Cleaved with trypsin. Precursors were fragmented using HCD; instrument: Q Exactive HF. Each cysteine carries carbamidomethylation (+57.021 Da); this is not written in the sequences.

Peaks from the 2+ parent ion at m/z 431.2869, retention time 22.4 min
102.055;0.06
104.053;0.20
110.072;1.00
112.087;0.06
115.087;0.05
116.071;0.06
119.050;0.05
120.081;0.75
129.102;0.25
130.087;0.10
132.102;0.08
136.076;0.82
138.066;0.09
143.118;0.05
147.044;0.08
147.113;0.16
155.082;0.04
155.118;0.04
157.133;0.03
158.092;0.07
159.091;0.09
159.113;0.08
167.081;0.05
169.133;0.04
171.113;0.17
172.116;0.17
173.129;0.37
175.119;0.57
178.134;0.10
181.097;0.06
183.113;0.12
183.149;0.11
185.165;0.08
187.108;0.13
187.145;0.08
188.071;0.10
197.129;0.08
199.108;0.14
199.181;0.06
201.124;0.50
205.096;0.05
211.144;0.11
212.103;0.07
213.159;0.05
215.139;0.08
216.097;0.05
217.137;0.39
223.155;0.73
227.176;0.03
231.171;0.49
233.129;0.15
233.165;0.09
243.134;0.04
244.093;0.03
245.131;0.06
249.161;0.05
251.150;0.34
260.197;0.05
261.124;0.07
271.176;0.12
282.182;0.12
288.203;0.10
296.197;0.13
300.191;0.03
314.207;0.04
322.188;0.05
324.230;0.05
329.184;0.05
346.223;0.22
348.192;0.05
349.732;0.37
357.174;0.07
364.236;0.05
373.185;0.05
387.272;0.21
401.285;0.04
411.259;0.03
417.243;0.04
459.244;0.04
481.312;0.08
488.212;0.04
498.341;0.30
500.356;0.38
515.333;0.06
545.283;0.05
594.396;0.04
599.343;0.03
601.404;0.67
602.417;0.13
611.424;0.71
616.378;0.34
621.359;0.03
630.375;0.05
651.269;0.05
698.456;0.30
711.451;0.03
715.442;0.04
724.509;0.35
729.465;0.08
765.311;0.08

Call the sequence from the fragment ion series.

The precursor ion (m/z 431.2869, charge 2+) has a neutral mass of 860.559 Da.

Series: y; read from: C-terminus; start: water plus a proton (19.018):
y1 175.119: +156.101 = R
y2 288.203: +113.084 = L/I
y3 401.285: +113.082 = L/I
y4 498.341: +97.056 = P
y5 611.424: +113.083 = L/I
y6 724.509: +113.085 = L/I
MH+ minus the last y ion: 137.06 = H

With a proton (1.007) as the starting point, the b ladder from the N-terminus reads:
b2 251.150: +250.143 = a gap (could be H + L/I, in either order)
b3 364.236: +113.086 = L/I

The peptide assignment is HILPLLR, for which the calculated mass is 860.560 Da. The ladders do not distinguish L from I.

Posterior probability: 99%
Annotation: 175.119 = y1 +R | 288.203 = y2 +L | 401.285 = y3 +L | 498.341 = y4 +P | 611.424 = y5 +L | 724.509 = y6 +I | 251.150 = b2 +HI | 364.236 = b3 +L | 158.092 = y1-NH3 | 271.176 = y2-NH3 | 481.312 = y4-NH3 | 594.396 = y5-NH3 | 346.223 = b3-H2O | 223.155 = a2 | 324.230 = internal-ILP | 110.072 = imm(H) | 112.087 = imm(R-NH3)